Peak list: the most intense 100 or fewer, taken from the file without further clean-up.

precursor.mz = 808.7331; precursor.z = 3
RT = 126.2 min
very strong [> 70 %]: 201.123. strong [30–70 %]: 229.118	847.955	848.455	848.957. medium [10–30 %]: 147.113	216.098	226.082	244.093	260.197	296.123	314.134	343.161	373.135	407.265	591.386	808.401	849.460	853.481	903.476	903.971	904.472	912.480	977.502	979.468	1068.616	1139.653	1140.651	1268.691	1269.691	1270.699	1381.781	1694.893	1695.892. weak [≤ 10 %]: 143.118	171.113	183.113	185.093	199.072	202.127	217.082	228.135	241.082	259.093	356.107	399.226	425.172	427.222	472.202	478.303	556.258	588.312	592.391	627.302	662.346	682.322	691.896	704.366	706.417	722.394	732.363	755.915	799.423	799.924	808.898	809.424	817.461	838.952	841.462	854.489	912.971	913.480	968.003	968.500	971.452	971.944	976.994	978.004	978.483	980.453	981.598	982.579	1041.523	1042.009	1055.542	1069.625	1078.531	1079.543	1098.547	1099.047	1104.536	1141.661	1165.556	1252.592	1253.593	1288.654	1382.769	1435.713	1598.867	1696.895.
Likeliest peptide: DLNEEEPSEIEASKFDLAFIK (0.99)
Modified residues: none | Elemental formula: C108H166N24O39 | Precursor mass error: +1.3 ppm | Intensity explained: 78% | Bonds covered: 18 of 20 | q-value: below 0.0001 | Protein match: Succinate--CoA ligase [ADP-forming] subunit beta (sucC, Q6MGW1) | Residues: 234-254 | Organism: Bdellovibrio bacteriovorus | Measured neutral mass: 2423.177 Da | Order not shown by the fragments: D1-L2, S13-K14
Assignments: a2 201.123, y15(2+) M+1 848.455, y15(2+) 847.955, y15(2+) M+2 848.957, b2 229.118, internal-NE 244.093, y11 1268.691, y11 M+1 1269.691, internal-EPS 314.134, y10 1139.653, y16-17(2+) 903.971, y9 1068.616, b3 343.161, internal-NE-28 216.098, y2 260.197, y1 147.113, y7 853.481, y10 M+1 1140.651, y15(2+) M+3 849.460, internal-NEE 373.135, y17(2+) M+1 977.502, y5 591.386, y16-18(2+) 903.476, y16-17(2+) M+1 904.472, y16(2+) 912.480, y15 M+1 1695.892, internal-EPS-18 296.123, internal-NE-18 226.082, y15 1694.893, y3 407.265, y12 1381.781, y11 M+2 1270.699, y9 M+1 1069.625, internal-EE 259.093, a2 M+1 202.127, b4 472.202, y4 478.303, internal-PSEI 427.222, y15 M+2 1696.895, y7 M+1 854.489, y17(2+) 976.994, internal-PSEIEA 627.302, internal-PSEIE 556.258, y14(2+) 799.423, y17-17(2+) 968.500, y6 706.417, internal-EE-18 241.082, internal-SE 217.082, y14(2+) M+1 799.924, y17(2+) M+2 978.004, internal-SE-18 199.072, internal-LN 228.135, y19(2+) M+1 1099.047, y18(2+) 1041.523, y13(2+) 755.915, internal-PS 185.093, y5 M+1 592.391, y15-18(2+) 838.952, y17-18(2+) 968.003, y10 M+2 1141.661, y19(2+) 1098.547

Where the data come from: Experimental condition: organism: Bdellovibrio bacteriovorus; material: cells; extract: whole cell extract; method: Q Exactive, HCD, 120 min gradient. The digestion used trypsin. Peptide fragmentation: HCD.